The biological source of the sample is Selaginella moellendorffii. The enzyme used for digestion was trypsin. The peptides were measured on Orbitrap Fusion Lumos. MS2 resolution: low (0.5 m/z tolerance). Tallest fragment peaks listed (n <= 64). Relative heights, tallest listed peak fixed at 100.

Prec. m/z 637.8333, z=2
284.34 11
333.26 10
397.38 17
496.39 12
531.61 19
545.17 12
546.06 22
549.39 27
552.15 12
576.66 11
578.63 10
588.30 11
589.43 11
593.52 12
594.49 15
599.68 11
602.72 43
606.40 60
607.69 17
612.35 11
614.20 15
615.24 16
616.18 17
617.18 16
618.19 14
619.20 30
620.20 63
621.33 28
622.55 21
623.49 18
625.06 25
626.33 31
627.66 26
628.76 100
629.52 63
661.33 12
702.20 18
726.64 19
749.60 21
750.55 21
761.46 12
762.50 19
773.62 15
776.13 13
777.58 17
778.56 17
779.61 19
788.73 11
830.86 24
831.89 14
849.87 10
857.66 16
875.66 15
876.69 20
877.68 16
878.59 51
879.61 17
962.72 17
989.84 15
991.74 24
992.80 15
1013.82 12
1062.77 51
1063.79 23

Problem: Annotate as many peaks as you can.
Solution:
b3 284.34
y3 333.26
b4 397.38
y5 549.39
y6 620.20
y6 isotope 621.33
precursor-H2O²⁺ 628.76
b7 726.64
y7 749.60
y8 878.59
y8 isotope 879.61
y9 991.74
y9 isotope 992.80
b10 1013.82
y10 1062.77
y10 isotope 1063.79

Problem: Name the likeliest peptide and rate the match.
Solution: LVALEEASEASR
Conf.: confident

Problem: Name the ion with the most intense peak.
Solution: It is precursor-H2O²⁺ at m/z 628.76: the whole peptide after loss of water.

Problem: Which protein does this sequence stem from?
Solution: E3 ubiquitin-protein ligase (SELMODRAFT_438209, D8QV21), residues 1610 to 1621 (other genes whose proteins hold it: 1).

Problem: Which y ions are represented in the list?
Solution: y3, y5, y6, y7, y8, y9 and y10.

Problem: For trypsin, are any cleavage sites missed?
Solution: Zero missed sites.